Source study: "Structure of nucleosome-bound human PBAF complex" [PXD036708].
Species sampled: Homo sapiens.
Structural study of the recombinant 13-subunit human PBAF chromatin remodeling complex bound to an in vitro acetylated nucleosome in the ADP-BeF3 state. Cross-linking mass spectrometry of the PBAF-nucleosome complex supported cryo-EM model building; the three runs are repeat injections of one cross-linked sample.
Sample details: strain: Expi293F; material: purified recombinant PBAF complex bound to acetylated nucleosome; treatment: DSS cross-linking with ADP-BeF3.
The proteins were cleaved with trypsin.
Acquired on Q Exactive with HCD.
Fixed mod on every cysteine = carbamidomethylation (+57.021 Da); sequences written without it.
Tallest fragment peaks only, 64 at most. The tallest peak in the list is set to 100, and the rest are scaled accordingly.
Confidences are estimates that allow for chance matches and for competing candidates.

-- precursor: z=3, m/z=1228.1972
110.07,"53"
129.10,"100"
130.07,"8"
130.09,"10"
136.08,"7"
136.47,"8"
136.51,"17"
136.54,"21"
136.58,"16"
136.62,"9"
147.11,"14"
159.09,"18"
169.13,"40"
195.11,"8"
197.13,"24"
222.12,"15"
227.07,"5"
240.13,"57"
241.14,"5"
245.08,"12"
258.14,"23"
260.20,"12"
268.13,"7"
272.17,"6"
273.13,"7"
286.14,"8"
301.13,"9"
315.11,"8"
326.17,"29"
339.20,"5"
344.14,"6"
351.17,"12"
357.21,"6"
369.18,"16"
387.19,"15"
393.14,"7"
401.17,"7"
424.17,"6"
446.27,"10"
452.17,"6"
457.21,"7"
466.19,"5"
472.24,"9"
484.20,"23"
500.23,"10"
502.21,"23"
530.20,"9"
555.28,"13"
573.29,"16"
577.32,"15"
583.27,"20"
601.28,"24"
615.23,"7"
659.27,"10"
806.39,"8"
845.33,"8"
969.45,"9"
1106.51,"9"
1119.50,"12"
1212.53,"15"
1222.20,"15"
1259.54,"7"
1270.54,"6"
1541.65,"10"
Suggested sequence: EKEDVPVEMSN[+0.9840]GEPGCHYFEQLHYNDMWLK
Chance of being right: 0.85
Molecular formula: C162H232N40O53S3; Calculated mass: 3681.5851 Da; Precursor mass error: -4.1 ppm; Backbone bonds with an ion: 13 of 29; Protein match: Protein polybromo-1 (PBRM1, Q86U86); Protein positions: 1130-1159; Observed mass: 3681.570 Da; Residues whose order the peaks leave open: E1-K2, P6-N11, G12-E13, P14-L22, N25-D26
Fragment matches:
  147.11 y1
  260.20 y2
  446.27 y3
  577.32 y4
  806.39 y6
  969.45 y7
  1106.51 y8
  1119.50 y17++
  1212.53 y19++
  1541.65 y25++
  258.14 b2
  387.19 b3
  502.21 b4
  601.28 b5
  1259.54 b11
  129.10 y1-H2O
  130.09 y1-NH3
  240.13 b2-H2O
  369.18 b3-H2O
  484.20 b4-H2O
  583.27 b5-H2O
  573.29 a5
  1222.20 prec-H2O+++
  169.13 int. VP-CO
  197.13 int. VP
  227.07 int. ED-H2O
  245.08 int. ED
  273.13 int. HY-CO
  301.13 int. HY
  315.11 int. PGC
  326.17 int. PVE
  344.14 int. EDV
  393.14 int. YND
  452.17 int. PGCH
  457.21 int. PVEM
  472.24 int. KEDV
  530.20 int. HYND
  615.23 int. PGCHY
  659.27 int. PVEMSN[+0.9840]
  110.07 imm H
  136.08 imm Y
  159.09 imm W